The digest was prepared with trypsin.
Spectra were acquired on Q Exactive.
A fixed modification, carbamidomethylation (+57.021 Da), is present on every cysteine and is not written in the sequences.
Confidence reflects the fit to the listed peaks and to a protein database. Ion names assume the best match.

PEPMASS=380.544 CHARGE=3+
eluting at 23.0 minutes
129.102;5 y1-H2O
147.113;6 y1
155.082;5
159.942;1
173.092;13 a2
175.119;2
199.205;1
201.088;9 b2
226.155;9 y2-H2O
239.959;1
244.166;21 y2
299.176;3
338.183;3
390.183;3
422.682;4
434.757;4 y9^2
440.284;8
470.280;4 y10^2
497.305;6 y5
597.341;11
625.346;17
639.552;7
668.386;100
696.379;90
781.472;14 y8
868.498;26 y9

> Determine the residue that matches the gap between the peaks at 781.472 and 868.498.
Between the peaks lies a gap of 87.026, matching serine (S), for which the residue mass is 87.032.

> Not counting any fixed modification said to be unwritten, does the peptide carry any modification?
Modifications to report: none.

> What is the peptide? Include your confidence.
AEASGARPGVPK - 99%

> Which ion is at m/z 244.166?
The annotation at m/z 244.166 is y2, which stands for the last 2 residues (PK), charge 1+.

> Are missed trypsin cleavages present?
Missed cleavages: none.

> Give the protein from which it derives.
von Willebrand factor A domain-containing protein 1 (VWA1, Q6PCB0), residues 126 to 137.